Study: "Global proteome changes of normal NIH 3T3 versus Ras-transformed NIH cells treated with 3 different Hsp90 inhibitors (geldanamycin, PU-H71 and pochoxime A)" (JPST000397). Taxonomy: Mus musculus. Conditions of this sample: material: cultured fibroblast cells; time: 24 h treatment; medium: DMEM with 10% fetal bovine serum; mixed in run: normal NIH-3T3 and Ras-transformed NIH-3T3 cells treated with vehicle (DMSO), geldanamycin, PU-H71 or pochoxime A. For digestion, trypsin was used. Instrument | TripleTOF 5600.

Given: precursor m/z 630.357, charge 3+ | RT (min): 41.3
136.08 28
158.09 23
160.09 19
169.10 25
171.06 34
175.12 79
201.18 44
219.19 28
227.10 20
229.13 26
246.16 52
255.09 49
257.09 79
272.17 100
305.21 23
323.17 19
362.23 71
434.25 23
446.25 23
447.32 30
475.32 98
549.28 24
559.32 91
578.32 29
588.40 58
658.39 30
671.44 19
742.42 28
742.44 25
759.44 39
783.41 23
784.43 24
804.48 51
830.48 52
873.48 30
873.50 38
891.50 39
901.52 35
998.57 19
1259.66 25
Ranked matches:
1. [iTRAQ8plex]-GLLTDSPAATVLAEAR [almost certain]
Elemental formula: C75[13C]7H141N22[15N]O27 | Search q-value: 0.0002 | Protein match: Pleckstrin homology-like domain family B member 1 (Phldb1, Q6PDH0) | Neutral mass: 1888.049 Da | Residues whose order the peaks leave open: T4-D5, L12-E14
Marked peaks: y1 (175.12), y2 (246.16), y5 (559.32), y6 (658.39), y7 (759.44), y8 (830.48), y9 (901.52), y10 (998.57), b1 (362.23), b2 (475.32), b3 (588.40), b5 (804.48), b6 (891.50), y1-NH3 (158.09), y2-NH3 (229.13), y7-NH3 (742.42), b4-H2O (671.44), b6-H2O (873.50), a2 (447.32), int. PA (169.10), intact tag (305.21)